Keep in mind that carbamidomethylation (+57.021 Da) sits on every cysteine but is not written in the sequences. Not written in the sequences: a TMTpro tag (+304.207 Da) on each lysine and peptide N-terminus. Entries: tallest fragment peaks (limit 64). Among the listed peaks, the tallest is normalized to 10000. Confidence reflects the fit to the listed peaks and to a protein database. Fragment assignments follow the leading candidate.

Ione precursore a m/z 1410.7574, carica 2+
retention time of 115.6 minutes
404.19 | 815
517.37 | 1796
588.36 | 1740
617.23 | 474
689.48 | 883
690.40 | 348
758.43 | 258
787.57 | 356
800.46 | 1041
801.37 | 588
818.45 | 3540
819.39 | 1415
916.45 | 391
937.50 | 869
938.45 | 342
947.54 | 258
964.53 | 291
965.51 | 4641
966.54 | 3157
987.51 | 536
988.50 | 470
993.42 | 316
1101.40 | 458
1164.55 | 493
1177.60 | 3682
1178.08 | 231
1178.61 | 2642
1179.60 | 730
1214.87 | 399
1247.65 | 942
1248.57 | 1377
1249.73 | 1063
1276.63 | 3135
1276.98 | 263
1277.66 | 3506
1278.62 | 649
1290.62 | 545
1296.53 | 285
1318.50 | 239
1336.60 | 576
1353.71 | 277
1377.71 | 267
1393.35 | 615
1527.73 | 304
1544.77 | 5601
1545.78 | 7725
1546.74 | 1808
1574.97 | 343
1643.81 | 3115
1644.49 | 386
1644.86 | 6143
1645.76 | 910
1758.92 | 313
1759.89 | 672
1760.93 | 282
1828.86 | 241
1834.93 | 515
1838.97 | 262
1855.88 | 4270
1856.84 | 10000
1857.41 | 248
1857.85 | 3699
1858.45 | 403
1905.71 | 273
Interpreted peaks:
* 404.19 = b1
* 517.37 = b2
* 588.36 = b3
* 617.23 = y5
* 689.48 = b4
* 690.40 = b4 iso1
* 800.46 = b5-H2O
* 801.37 = b5-H2O iso1
* 818.45 = b5
* 819.39 = b5 iso1
* 916.45 = y8
* 937.50 = a6
* 947.54 = b6-H2O
* 965.51 = b6
* 966.54 = b6 iso1
* 987.51 = y9
* 1177.60 = b8
* 1247.65 = y11
* 1248.57 = a9
* 1276.63 = b9
* 1527.73 = y14-NH3
* 1544.77 = y14
* 1545.78 = a12
* 1643.81 = y15
* 1758.92 = y16
* 1838.97 = y17-NH3
* 1855.88 = y17
Interpretation: VIATEFPDVPAEFLAEAVAEIER (confidence 99%)
Modifications: only the fixed ones
Formula: C123[13C]7H203N27[15N]2O40
Theoretical neutral mass: 2819.4918 Da
Error: +3.0 ppm
Matched intensity: 56%
Protein's organism: Streptomyces formicae
Precursor neutral mass: 2819.500 Da
Cleavage: one end was not made by the enzyme

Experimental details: Species: Streptomyces formicae. Conditions of this sample: material: whole-cell biomass; medium: SFM agar; time: 5 days growth. Enzyme used for proteolysis: trypsin. Precursors were fragmented using CID; instrument: Orbitrap Eclipse. Fragment masses are of low resolution, good to about 0.5 m/z.